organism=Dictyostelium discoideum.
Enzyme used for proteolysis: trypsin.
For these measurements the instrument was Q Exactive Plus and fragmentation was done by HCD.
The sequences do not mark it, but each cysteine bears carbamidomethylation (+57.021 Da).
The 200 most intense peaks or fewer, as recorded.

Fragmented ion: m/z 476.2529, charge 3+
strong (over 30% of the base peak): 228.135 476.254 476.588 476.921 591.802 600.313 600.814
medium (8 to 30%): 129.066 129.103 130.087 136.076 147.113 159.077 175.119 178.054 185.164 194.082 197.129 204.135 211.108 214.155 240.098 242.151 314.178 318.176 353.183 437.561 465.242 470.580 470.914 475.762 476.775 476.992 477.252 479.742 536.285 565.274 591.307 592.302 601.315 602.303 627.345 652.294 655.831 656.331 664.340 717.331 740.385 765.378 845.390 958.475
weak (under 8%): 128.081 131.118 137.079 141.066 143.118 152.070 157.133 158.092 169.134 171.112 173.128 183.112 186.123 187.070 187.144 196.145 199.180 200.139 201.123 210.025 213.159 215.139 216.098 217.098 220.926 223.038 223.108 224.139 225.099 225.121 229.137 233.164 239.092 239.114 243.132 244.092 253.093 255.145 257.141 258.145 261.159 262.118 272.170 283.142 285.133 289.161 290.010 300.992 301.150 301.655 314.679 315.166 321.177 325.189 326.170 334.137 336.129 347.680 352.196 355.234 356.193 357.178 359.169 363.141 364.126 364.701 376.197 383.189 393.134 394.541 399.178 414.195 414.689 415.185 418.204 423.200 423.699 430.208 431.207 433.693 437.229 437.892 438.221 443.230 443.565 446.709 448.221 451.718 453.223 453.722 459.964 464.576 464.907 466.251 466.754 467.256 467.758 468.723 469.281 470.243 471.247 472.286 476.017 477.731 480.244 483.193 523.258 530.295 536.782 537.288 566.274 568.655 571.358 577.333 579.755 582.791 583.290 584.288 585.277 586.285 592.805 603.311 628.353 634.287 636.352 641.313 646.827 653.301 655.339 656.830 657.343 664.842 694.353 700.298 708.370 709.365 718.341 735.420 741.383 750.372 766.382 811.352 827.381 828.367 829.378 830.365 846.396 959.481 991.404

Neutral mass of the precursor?
The calculation (m/z − 1.00728) × 3 returns 1425.737 Da.

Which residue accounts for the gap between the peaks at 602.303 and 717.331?
The spacing of 115.028 matches aspartate (D), whose residue mass is 115.027.

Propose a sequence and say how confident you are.
VQQLLQDHFNGK, 99%

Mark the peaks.
129.103 y1-H2O+ | 130.087 y1-NH3+ | 147.113 y1+ | 186.123 y2-H2O+ | 200.139 a2+ | 204.135 y2+ | 211.108 b2-NH3+ | 214.155 QL-CO internal | 216.098 QD-CO internal | 225.099 DH-CO internal | 228.135 b2+ | 229.137 b2+ isotope | 242.151 QL internal | 244.092 QD internal | 253.093 DH internal | 257.141 HF-CO internal | 262.118 FN internal | 285.133 HF internal | 301.150 y3-NH3+ | 318.176 y3+ | 355.234 QLL internal | 356.193 b3+ | 357.178 LQD internal | 359.169 y6++ | 399.178 HFN internal | 414.195 y7-H2O++ | 414.689 y7-NH3++ | 423.200 y7++ | 423.699 y7++ isotope | 443.230 y11+++ | 443.565 y11+++ isotope | 448.221 y4-NH3+ | 465.242 y4+ | 469.281 b4+ | 470.580 p-NH3+++ | 470.914 p-NH3+++ isotope | 471.247 p-NH3+++ 2nd isotope | 476.254 p+++ | 476.588 p+++ isotope | 476.921 p+++ 2nd isotope | 477.252 p+++ 3rd isotope | 479.742 y8++ | 480.244 y8++ isotope | 536.285 y9++ | 536.782 y9++ isotope | 537.288 y9++ 2nd isotope | 585.277 y5-NH3+ | 586.285 y5-NH3+ isotope | 591.307 y10-H2O++ | 591.802 y10-NH3++ | 592.302 y10-NH3++ isotope | 592.805 y10-NH3++ 2nd isotope | 600.313 y10++ | 600.814 y10++ isotope | 601.315 y10++ 2nd isotope | 602.303 y5+ | 603.311 y5+ isotope | 655.339 y11-H2O++ | 655.831 y11-NH3++ | 656.331 y11-NH3++ isotope | 656.830 y11-NH3++ 2nd isotope | 664.340 y11++ | 664.842 y11++ isotope | 700.298 y6-NH3+ | 717.331 y6+ | 718.341 y6+ isotope | 827.381 y7-H2O+ | 828.367 y7-NH3+ | 845.390 y7+ | 846.396 y7+ isotope | 958.475 y8+ | 959.481 y8+ isotope